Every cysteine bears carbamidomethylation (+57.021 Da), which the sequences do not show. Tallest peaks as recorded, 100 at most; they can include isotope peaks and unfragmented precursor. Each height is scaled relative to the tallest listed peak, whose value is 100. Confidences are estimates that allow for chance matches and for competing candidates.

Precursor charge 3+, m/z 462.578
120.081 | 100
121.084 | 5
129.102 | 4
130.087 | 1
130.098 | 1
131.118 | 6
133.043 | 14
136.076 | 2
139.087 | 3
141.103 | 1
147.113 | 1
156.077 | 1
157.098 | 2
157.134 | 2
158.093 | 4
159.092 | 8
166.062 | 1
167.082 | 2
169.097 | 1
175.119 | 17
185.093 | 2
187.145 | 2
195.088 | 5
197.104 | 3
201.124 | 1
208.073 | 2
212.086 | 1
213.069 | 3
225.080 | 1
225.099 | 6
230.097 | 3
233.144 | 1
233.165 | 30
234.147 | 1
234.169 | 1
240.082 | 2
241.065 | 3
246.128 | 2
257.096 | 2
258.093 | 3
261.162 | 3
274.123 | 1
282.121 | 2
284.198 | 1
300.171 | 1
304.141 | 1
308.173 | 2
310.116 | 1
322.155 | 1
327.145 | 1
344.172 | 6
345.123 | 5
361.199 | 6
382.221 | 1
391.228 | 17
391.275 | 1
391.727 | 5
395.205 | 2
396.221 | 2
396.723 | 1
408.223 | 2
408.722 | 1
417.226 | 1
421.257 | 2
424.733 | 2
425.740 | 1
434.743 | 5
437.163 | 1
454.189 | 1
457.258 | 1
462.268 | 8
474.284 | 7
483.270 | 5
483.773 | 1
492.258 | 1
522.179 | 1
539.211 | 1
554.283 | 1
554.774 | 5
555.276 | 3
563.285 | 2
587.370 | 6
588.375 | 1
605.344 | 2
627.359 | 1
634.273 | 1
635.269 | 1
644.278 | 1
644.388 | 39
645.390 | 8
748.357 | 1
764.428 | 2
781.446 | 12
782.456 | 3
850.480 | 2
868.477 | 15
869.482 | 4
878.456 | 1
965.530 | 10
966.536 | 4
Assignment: FICPSHGLLWR (99%)
Chemical formula: C65H96N18O14S
Calculated monoisotopic mass: 1384.7074 Da
Bonds covered: 9 of 10
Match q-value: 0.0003
Species: Treponema denticola
Measured neutral mass: 1384.712 Da
Residues the ladder does not order: F1-I2
What each peak is: imm F (120.081); y5 (644.388); a2 (233.165); y1 (175.119); y6 2+ (391.228); y7 (868.477); imm C(cam) (133.043); y6 (781.446); y8 (965.530); y5 isotope (645.390); imm W (159.092); y3 (474.284); y2-NH3 (344.172); y4 (587.370); int(SH) (225.099); y2 (361.199); y9-NH3 2+ (554.774); y8 2+ (483.270); int(CPS) (345.123); y6 2+ isotope (391.727); int(HG) (195.088); y7 2+ (434.743); imm F isotope (121.084); y7 isotope (869.482); y1-NH3 (158.093); y8 isotope (966.536); y6 isotope (782.456); y9-NH3 2+ isotope (555.276); int(CP-CO) (230.097); int(SH-CO) (197.104); int(CP) (258.093); b2 (261.162); int(PSHGLL) (605.344); y7-H2O (850.480); int(HGL) (308.173); int(PS-CO) (157.098); int(PS-H2O) (167.082); int(SHG) (282.121); int(SHGL) (395.205); int(IC-CO) (246.128); int(HGLL) (421.257); y6-NH3 (764.428); int(PS) (185.093); y9 2+ (563.285); int(IC) (274.123); y3-NH3 (457.258); a2 isotope (234.169); int(PSHGL) (492.258); y4 isotope (588.375); int(GLL) (284.198); y9-H2O 2+ (554.283); y5-NH3 (627.359); y8 2+ isotope (483.773); int(LW) (300.171)

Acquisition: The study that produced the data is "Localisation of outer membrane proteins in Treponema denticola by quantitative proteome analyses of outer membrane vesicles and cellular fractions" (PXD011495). The sample originates from Treponema denticola ATCC 35405. Experimental condition: strain: ATCC 35405. The sample was digested using trypsin. Acquisition: HCD on Q Exactive.